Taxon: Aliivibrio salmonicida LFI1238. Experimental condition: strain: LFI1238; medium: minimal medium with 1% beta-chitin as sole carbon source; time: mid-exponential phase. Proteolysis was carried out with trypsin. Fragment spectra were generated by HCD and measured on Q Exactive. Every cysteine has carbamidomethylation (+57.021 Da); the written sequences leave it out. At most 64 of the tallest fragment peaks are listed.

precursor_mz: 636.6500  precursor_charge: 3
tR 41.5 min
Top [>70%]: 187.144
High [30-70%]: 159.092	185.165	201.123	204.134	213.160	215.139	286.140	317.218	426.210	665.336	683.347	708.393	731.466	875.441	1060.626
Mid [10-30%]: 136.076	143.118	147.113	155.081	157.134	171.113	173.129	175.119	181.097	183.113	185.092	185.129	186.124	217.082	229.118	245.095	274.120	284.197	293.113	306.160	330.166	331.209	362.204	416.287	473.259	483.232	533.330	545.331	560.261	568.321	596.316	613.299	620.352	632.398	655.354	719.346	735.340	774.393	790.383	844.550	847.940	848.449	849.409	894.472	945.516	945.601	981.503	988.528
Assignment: RPGN[+0.9840]GISPM[+15.9949]SWYEVLGK - 95%
Modified residues: deamidation on N4 and oxidation on M9 | Molecular formula: C85H130N22O26S | Precursor error: +1.8 ppm | Explained intensity: 39% | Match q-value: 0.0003
Fragment annotation:
- 136.08: Imm-Y
- 147.11: y1
- 159.09: Imm-W
- 186.12: y2-18
- 204.13: y2
- 286.14: internal N[+0.9840]GI
- 317.22: y3
- 416.29: y4
- 426.21: b4
- 483.23: b5
- 545.33: y5
- 568.32: a6
- 596.32: b6
- 613.30: y10^2
- 655.35: a7
- 665.34: b7-18
- 683.35: b7
- 708.39: y6
- 790.38: y14-18^2
- 894.47: y7
- 981.50: y8